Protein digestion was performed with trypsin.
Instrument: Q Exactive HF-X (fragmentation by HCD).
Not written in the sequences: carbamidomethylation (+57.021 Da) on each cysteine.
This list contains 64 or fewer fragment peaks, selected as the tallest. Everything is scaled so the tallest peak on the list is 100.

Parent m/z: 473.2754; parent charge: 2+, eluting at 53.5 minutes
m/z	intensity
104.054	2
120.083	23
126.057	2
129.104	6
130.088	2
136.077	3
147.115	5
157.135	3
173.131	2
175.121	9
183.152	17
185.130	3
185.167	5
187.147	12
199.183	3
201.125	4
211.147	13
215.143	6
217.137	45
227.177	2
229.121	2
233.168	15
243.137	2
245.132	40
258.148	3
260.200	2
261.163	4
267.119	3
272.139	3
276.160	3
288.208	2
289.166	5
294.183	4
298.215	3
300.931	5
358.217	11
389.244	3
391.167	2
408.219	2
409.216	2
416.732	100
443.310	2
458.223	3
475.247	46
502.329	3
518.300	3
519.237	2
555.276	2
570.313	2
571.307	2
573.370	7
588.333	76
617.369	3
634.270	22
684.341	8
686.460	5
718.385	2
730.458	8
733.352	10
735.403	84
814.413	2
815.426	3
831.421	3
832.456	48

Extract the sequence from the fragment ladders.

A neutral mass of 944.536 Da follows from the precursor at m/z 473.2754 with charge 2+.

Starting from water plus a proton (19.018), the y series reads from the C-terminus:
y1 175.121: +156.103 = R
y2 289.166: +114.045 = N
y3 475.247: +186.081 = W
y4 588.333: +113.086 = L/I
y5 735.403: +147.070 = F
y6 832.456: +97.053 = P
Whole peptide (MH+) minus the last y ion: 113.09 = L/I

b-ion ladder, read starting at the N-terminus, from a single proton (1.007):
b2 211.147: +210.140 = tentatively L/I + P, order unknown
b3 358.217: +147.070 = F

Peptide match IPFIWNR; calc. mass 944.523 Da. Note that the steps do not separate L from I.

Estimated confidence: 99%
Assignments:
ion	m/z
y6++	416.732
y5	735.403
y4	588.333
y6	832.456
y3	475.247
internal PF-CO	217.137
internal PF	245.132
F immonium	120.083
a2	183.152
internal FI-CO	233.168
b2	211.147
b3	358.217
y1	175.121
y2	289.166
internal FI	261.163
y3-NH3	458.223
y2-NH3	272.139
y6-NH3	815.426
y6-NH3++	408.219
y4-NH3	571.307